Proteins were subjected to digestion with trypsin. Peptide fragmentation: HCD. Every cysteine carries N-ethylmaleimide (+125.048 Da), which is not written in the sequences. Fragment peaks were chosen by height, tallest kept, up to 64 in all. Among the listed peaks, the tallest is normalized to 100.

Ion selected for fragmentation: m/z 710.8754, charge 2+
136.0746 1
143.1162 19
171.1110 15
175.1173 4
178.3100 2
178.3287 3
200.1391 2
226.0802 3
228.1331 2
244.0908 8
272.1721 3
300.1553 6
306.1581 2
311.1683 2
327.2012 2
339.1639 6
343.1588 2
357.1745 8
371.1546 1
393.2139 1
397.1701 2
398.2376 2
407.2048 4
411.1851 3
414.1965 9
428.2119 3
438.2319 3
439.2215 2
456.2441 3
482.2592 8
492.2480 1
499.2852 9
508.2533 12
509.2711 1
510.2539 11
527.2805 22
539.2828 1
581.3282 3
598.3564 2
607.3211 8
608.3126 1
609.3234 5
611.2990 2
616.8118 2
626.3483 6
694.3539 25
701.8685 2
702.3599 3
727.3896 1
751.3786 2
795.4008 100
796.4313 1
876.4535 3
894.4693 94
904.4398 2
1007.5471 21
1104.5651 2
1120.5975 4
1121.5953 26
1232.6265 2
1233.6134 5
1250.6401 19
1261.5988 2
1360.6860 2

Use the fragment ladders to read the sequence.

The precursor's neutral mass is 1419.736 Da, given m/z 710.8754 and charge 2+.

The y-ion series, read from the C-terminus, with a start of 19.018 (water plus a proton):
y1 175.1173: +156.0995 = R
y2 306.1581: +131.0408 = M
y3 407.2048: +101.0467 = T
y4 508.2533: +101.0485 = T
y5 607.3211: +99.0678 = V
y6 694.3539: +87.0328 = S
y7 795.4008: +101.0469 = T
y8 894.4693: +99.0685 = V
y9 1007.5471: +113.0778 = L/I
y10 1121.5953: +114.0482 = N
y11 1250.6401: +129.0448 = E
End of the y ladder to MH+: 170.10 = a gap that may be A + V, or G + L/I (this step gives no order)

Reading from the N-terminal end, the b series starts at a proton (1.007):
b2 171.1110: +170.1037 = a gap that may be A + V, or G + L/I (this step gives no order)
b3 300.1553: +129.0443 = E
b4 414.1965: +114.0412 = N
b5 527.2805: +113.0840 = L/I
b6 626.3483: +99.0678 = V
b7 727.3896: +101.0413 = T

The steps fix (170.1037 Da)ENLVTSVTTMR, where a mass stands for residues that they leave open. L = Leu or Ile.

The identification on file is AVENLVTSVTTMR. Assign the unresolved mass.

170.1037: AV, 170.106 by calculation
The whole peptide comes to 1419.739 Da, against 1419.736 measured.

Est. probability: 99%
Fragment annotation:
795.4008,y7+
894.4693,y8+
1121.5953,y10+
694.3539,y6+
527.2805,b5+
1007.5471,y9+
143.1162,a2+
1250.6401,y11+
171.1110,b2+
508.2533,y4+
510.2539,b5-NH3+
414.1965,b4+
499.2852,a5+
607.3211,y5+
357.1745,internal ENL
244.0908,internal EN
626.3483,b6+
339.1639,y6-NH3++
300.1553,b3+
609.3234,b6-NH3+
1233.6134,y11-NH3+
407.2048,y3+
175.1173,y1+
456.2441,internal VENL
226.0802,internal EN-H2O
702.3599,prec-NH3++
876.4535,y8-H2O+
1232.6265,y11-H2O+
327.2012,internal NLV
343.1588,internal VEN
306.1581,y2+
228.1331,internal NL
200.1391,internal NL-CO
1104.5651,y10-NH3+
397.1701,b4-NH3+
598.3564,a6+
701.8685,prec-H2O++
439.2215,y8-NH3++
616.8118,y11-H2O++
727.3896,b7+
509.2711,b5-H2O+